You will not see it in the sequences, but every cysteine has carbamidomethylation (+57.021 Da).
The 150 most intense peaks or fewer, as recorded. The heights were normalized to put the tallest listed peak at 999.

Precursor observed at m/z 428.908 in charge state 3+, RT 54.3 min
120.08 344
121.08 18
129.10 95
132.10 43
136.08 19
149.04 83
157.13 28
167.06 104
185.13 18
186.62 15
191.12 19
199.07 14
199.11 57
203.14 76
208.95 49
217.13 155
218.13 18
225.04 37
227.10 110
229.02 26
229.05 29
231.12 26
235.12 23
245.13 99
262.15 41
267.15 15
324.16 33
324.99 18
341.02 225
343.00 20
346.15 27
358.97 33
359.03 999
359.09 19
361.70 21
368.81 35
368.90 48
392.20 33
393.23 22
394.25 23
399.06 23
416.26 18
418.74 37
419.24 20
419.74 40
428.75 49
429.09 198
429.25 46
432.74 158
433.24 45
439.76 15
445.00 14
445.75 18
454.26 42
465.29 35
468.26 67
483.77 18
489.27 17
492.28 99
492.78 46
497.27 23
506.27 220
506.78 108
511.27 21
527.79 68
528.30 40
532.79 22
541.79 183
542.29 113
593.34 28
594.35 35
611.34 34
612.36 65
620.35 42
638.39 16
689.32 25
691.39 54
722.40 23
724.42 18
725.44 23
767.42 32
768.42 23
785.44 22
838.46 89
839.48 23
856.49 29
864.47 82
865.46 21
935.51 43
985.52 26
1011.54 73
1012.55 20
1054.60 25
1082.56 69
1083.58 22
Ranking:
#1 KKHPEPFFALA - 0.99
Modifications: none
Elemental formula: C63H93N15O14
Theoretical neutral mass: 1283.7026 Da
Matched intensity: 29%
Cleavages seen: 6 of 10
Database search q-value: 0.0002
Source protein: NAD-dependent protein deacetylase sirtuin-2 (SIRT2, Q8IXJ6)
Protein positions: 125-135
Taxon: Homo sapiens
Observed mass: 1283.702 Da
Peak labels: 120.08 = imm. F, 121.08 = imm. F M+1, 129.10 = b2++, 185.13 = y2-H2O, 203.14 = y2, 324.16 = int. PEP, 392.20 = int. PFF, 394.25 = b3, 432.74 = b7++, 433.24 = b7++ M+1, 497.27 = b8-H2O++, 506.27 = b8++, 506.78 = b8++ M+1, 532.79 = b9-H2O++, 541.79 = b9++, 620.35 = b5, 864.47 = b7, 1011.54 = b8, 1012.55 = b8 M+1, 1082.56 = b9

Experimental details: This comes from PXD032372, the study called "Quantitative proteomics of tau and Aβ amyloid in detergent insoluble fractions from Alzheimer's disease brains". Species sampled: Homo sapiens. Digestion of the proteins employed Lys-N. These are HCD spectra acquired on Orbitrap Eclipse.